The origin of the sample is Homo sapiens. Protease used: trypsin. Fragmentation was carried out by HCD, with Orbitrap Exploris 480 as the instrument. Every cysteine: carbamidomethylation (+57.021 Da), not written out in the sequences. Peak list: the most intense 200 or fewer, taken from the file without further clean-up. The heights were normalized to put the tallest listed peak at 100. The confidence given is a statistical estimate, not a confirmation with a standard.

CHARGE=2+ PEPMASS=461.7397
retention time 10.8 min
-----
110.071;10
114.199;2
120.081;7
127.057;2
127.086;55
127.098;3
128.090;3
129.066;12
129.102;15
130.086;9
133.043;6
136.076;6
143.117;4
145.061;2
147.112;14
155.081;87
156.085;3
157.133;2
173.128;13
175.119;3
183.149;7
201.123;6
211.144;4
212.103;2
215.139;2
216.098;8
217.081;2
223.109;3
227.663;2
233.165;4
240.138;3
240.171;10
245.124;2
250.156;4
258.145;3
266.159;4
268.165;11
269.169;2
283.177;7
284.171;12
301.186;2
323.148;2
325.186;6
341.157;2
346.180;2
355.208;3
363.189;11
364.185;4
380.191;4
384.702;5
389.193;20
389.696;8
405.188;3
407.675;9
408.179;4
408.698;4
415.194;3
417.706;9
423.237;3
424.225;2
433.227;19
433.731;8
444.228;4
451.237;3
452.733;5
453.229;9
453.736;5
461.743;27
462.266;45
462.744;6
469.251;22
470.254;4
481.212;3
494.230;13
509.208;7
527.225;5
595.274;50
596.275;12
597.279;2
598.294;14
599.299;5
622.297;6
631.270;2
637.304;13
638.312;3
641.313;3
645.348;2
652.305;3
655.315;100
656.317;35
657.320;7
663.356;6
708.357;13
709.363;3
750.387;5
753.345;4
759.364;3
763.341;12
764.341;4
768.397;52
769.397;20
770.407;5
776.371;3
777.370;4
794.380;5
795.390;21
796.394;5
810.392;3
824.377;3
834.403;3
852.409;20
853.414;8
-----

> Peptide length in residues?
It contains 10 residues.

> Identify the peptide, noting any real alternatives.
GPLGEGGAHK [0.99]

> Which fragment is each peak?
110.071 -> immonium H, 127.086 -> a2, 128.090 -> a2 M+1, 129.066 -> internal GA, 129.102 -> y1-18, 130.086 -> y1-17, 147.112 -> y1, 155.081 -> b2, 156.085 -> b2 M+1, 183.149 -> internal PL-28, 211.144 -> internal PL, 240.171 -> a3, 250.156 -> b3-18, 266.159 -> y2-18, 268.165 -> b3, 269.169 -> b3 M+1, 284.171 -> y2, 323.148 -> internal GGAH, 325.186 -> b4, 355.208 -> y3, 384.702 -> y8^2, 424.225 -> y9-18^2, 433.227 -> y9^2, 433.731 -> y9^2 M+1, 452.733 -> precursor-18^2, 453.229 -> precursor-17^2, 461.743 -> precursor^2, 469.251 -> y5, 470.254 -> y5 M+1, 598.294 -> y6, 599.299 -> y6 M+1, 637.304 -> y7-18, 638.312 -> y7-18 M+1, 655.315 -> y7, 656.317 -> y7 M+1, 657.320 -> y7 M+2, 750.387 -> y8-18, 768.397 -> y8, 769.397 -> y8 M+1, 770.407 -> y8 M+2, 776.371 -> b9

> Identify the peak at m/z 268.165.
The peak at m/z 268.165 comes from b3, that is, the first 3 residues (GPL), charge 1+.